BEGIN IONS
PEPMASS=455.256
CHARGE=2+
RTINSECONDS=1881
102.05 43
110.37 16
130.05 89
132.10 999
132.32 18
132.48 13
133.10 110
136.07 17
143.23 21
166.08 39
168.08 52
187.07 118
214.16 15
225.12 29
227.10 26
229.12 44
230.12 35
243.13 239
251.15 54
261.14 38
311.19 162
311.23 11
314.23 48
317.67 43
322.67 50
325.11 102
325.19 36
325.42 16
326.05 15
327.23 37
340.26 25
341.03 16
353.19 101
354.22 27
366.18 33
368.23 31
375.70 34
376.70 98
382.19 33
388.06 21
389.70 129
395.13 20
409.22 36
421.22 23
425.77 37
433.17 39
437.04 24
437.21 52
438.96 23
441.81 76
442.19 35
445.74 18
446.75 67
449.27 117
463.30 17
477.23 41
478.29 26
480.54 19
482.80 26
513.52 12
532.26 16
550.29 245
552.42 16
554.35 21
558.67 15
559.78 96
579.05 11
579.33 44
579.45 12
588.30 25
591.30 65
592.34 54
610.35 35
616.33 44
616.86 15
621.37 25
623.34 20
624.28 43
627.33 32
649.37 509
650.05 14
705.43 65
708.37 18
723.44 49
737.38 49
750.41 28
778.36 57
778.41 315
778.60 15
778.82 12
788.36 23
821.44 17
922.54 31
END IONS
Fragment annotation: 102.05: E immonium, 132.10: y1, 187.07: b2, 229.12: internal DI, 243.13: y2-H2O, 251.15: internal IH, 261.14: y2, 325.19: b6++, 366.18: internal DIH, 389.70: b7++, 409.22: a4, 437.21: b4, 463.30: internal IHLV, 550.29: b5, 592.34: y5-H2O, 610.35: y5, 621.37: a6, 649.37: b6, 705.43: y6-H2O, 723.44: y6, 750.41: a7, 778.41: b7
Possible sequences:
1. ADIHLVEL: 0.95
Modified residues: none
Chemical formula: C41H68N10O13
Theoretical neutral mass: 908.4967 Da
Matched intensity: 54%
Bond coverage: 6 of 7
Neutral mass: 908.497 Da
Specificity: one end was not made by the enzyme
Order taken from the database: A1-D2

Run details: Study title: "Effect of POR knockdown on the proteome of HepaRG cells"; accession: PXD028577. The sample analysed here came from Homo sapiens. Conditions of this sample: strain: HepaRG; material: differentiated HepaRG cells. The protease here was trypsin. Measurements were performed with 6550 iFunnel Q-TOF LC/MS as the instrument.